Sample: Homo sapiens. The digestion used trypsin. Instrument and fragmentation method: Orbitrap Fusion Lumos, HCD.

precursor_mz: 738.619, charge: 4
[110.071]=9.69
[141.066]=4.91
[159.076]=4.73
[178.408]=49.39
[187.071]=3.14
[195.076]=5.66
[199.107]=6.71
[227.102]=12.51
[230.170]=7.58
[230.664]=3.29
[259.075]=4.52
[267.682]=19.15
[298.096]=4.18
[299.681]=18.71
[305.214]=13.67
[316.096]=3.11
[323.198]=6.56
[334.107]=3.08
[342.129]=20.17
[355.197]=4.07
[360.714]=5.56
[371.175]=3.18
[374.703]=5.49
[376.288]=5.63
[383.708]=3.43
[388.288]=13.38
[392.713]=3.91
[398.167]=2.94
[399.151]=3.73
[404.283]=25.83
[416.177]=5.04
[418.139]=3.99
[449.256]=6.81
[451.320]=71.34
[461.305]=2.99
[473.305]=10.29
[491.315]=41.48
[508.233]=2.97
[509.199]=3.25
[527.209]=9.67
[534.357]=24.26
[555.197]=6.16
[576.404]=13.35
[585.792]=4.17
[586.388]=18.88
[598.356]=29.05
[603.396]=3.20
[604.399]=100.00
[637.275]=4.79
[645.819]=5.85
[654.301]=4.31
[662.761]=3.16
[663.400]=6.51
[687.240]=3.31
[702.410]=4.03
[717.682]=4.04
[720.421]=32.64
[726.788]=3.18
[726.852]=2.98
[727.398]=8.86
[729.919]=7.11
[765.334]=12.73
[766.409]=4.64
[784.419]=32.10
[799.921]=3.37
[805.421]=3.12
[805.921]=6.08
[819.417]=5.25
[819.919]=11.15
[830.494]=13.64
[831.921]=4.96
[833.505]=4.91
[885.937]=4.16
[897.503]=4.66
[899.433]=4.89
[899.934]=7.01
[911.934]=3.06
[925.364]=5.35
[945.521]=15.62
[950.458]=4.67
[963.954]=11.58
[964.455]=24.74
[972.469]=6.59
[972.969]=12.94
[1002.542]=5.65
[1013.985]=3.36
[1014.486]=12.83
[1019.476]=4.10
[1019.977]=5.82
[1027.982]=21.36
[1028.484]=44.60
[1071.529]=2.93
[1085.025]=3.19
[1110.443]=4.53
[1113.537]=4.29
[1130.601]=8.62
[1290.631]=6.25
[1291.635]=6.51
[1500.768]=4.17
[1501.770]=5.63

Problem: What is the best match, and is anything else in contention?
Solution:
* [TMTpro]-VSLPEDGQC[Carbamidomethyl]PLHC[Carbamidomethyl]EQIGEM[Oxidation]K[TMTpro]: 99%

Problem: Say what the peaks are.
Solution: [(451.320, "y1"), (598.356, "y2"), (299.681, "y2(2+)"), (727.398, "y3"), (784.419, "y4"), (392.713, "y4(2+)"), (897.503, "y5"), (449.256, "y5(2+)"), (404.283, "b1"), (491.315, "b2"), (604.399, "b3"), (830.494, "b5"), (945.521, "b6"), (1002.542, "b7"), (1130.601, "b8"), (1290.631, "b9"), (1500.768, "b11"), (819.417, "b12(2+)"), (899.433, "b13(2+)"), (963.954, "b14(2+)"), (1027.982, "b15(2+)"), (534.357, "y2-CH4SO"), (267.682, "y2-CH4SO(2+)"), (663.400, "y3-CH4SO"), (355.197, "y3-H2O(2+)"), (720.421, "y4-CH4SO"), (766.409, "y4-H2O"), (360.714, "y4-CH4SO(2+)"), (383.708, "y4-H2O(2+)"), (833.505, "y5-CH4SO"), (473.305, "b2-H2O"), (586.388, "b3-H2O"), (1019.476, "b15-NH3(2+)"), (376.288, "a1"), (576.404, "a3"), (159.076, "int. GE-CO"), (187.071, "int. GE"), (199.107, "int. PE-CO"), (227.102, "int. PE"), (298.096, "int. HC[Carbamidomethyl]"), (316.096, "int. GEM[Oxidation]-H2O"), (334.107, "int. GEM[Oxidation]"), (342.129, "int. PED"), (371.175, "int. C[Carbamidomethyl]PL"), (399.151, "int. PEDG"), (418.139, "int. C[Carbamidomethyl]EQ"), (508.233, "int. C[Carbamidomethyl]PLH"), (527.209, "int. PEDGQ"), (555.197, "int. HC[Carbamidomethyl]EQ"), (637.275, "int. PLHC[Carbamidomethyl]E"), (687.240, "int. PEDGQC[Carbamidomethyl]"), (765.334, "int. PLHC[Carbamidomethyl]EQ"), (110.071, "imm H"), (305.214, "tag ion"), (899.934, "b13(2+) isotope"), (964.455, "b14(2+) isotope"), (1019.977, "b15-NH3(2+) isotope"), (1028.484, "b15(2+) isotope"), (1291.635, "b9 isotope"), (1501.770, "b11 isotope")]

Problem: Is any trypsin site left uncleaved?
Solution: Missed cleavages: none.

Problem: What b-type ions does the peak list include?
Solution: b1, b2, b3, b5, b6, b7, b8, b9, b11, b12, b13, b14 and b15.

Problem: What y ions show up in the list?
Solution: y1, y2, y3, y4 and y5.